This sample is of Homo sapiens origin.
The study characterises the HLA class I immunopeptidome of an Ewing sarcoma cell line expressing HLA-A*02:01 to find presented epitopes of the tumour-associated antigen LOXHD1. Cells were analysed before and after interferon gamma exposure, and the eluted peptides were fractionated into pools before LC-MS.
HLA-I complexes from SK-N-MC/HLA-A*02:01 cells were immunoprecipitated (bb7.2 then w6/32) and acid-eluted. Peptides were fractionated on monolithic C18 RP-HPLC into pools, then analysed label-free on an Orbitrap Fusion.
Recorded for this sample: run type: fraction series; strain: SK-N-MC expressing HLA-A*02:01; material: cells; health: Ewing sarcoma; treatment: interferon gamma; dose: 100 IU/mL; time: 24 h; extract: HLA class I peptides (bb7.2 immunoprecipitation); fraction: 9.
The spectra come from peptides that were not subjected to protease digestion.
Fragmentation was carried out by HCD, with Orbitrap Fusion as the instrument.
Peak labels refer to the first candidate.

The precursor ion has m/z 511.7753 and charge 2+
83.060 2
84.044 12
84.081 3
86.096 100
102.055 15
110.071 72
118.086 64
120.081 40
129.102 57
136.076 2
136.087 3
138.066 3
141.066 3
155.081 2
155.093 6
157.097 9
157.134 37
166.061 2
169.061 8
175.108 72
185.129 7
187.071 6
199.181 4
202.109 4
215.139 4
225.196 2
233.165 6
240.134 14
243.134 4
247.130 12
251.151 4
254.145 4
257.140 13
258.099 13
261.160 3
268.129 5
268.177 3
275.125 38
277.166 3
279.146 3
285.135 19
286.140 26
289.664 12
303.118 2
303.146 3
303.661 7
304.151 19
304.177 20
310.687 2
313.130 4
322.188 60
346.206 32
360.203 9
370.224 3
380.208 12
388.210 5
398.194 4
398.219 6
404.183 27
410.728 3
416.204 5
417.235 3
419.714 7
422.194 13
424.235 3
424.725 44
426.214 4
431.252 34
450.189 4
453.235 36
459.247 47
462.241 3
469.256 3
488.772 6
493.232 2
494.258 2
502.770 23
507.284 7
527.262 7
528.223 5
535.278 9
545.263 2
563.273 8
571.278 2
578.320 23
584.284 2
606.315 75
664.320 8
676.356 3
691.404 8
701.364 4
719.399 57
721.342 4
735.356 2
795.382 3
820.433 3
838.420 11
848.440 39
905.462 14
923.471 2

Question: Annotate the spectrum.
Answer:
y1 118.086
y2 175.108
y3 304.151
y4 417.235
y6 701.364
y7 838.420
y7++ 419.714
b2 185.129
b3 322.188
b4 459.247
b5 606.315
b5++ 303.661
b6 719.399
b6++ 360.203
b7 848.440
b7++ 424.725
b8 905.462
b8++ 453.235
y2-H2O 157.097
y3-H2O 286.140
b3-H2O 304.177
a2 157.134
a4 431.252
a5 578.320
a6 691.404
prec-H2O++ 502.770
int. EG-H2O 169.061
int. EG 187.071
int. IE-CO 215.139
int. FI-CO 233.165
int. IE 243.134
int. HH-CO 247.130
int. IH 251.151
int. HF-CO 257.140
int. FI 261.160
int. HH 275.125
int. HF 285.135
int. IHH 388.210
int. HFI 398.219
int. HHF 422.194
int. HFIE 527.262
int. IHHF 535.278
E-H2O immonium 84.044
L/I immonium 86.096
E immonium 102.055
H immonium 110.071
F immonium 120.081

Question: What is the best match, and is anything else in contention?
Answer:
1. AIHHFIEGV (prob. 0.99)

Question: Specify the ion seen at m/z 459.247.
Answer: The signal at m/z 459.247 is annotated b4: the first 4 residues (AIHH), charge 1+.

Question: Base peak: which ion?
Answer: The ion L/I immonium accounts for m/z 86.096: the immonium ion of leucine or isoleucine.

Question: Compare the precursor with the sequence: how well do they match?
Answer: The calculated m/z is 511.7745, so the error is +1.5 ppm.

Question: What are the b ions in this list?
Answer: b2, b3, b4, b5, b6, b7 and b8.